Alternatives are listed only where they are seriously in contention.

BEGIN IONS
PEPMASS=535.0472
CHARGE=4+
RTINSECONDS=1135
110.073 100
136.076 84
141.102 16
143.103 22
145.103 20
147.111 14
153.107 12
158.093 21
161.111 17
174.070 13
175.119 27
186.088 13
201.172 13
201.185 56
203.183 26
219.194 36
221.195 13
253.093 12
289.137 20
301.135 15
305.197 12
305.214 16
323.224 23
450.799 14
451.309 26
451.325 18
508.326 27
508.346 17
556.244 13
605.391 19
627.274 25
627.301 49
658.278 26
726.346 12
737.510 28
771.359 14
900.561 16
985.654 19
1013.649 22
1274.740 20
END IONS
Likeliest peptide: [+304.2054]-K[+304.2054]YIFGGHVASYMR - 0.99
Elemental formula: C85[13C]14H153N25[15N]2O23S | Calculated monoisotopic mass: 2136.1764 Da | Precursor error: -7.8 ppm | Backbone bonds with an ion: 6 of 12 | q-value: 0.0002 | Source protein: Large ribosomal subunit protein uL18 C-terminal eukaryotes domain-containing protein (Ahy_B02g057460, A0A445ACF8) | Location: 196-208
Labelled peaks: imm. H (110.073) | imm. Y (136.076) | y1-NH3 (158.093) | y1 (175.119) | y2-NH3 (289.137) | tag ion (305.214) | b2²⁺ (450.799) | y4 (556.244) | y5 (627.301) | b1 (737.510) | b2 (900.561) | a3 (985.654) | b3 (1013.649)

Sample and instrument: The sample derives from Arachis hypogaea. Recorded for this sample: run type: fraction series; material: shell; extract: high-pH reversed-phase peptide fraction; itraq channels: mixed treatment conditions. Enzyme used for proteolysis: trypsin. The mass spectrometer used for acquisition was TripleTOF 5600.